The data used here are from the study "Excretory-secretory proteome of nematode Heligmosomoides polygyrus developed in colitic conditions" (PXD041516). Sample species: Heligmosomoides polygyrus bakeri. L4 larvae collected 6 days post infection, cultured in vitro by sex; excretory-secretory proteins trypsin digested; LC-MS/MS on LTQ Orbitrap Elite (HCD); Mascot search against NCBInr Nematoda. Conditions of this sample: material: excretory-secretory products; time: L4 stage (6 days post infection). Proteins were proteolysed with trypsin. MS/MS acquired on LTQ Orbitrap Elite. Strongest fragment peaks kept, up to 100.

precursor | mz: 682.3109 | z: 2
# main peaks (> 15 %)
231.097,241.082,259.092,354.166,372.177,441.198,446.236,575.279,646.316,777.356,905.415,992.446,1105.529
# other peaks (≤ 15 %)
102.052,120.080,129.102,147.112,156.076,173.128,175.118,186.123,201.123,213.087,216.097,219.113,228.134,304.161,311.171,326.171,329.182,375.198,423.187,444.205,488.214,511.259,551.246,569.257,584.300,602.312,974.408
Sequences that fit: {"EELSQMAEAAER": 0.99}
PTMs: none | Precursor error: -1.0 ppm | Intensity explained: 87% | Backbone bonds with an ion: 10 of 11 | Source protein: Myosin-3 (HPBE_LOCUS11362, A0A183FTG3) | Protein positions: 1745-1756 | Order not fixed by the main ion series: none
Peaks accounted for: 173.128 is int LS-CO, 175.118 is y1, 201.123 is int LS, 216.097 is int SQ, 231.097 is a2, 241.082 is b2-H2O, 259.092 is b2, 304.161 is y2, 311.171 is int LSQ-H2O, 329.182 is int LSQ, 354.166 is b3-H2O, 372.177 is b3, 375.198 is y3, 441.198 is b4-H2O, 444.205 is y8-H2O 2+, 446.236 is y4, 488.214 is y9-NH3 2+, 569.257 is b5-H2O, 575.279 is y5, 646.316 is y6, 777.356 is y7, 905.415 is y8, 992.446 is y9, 1105.529 is y10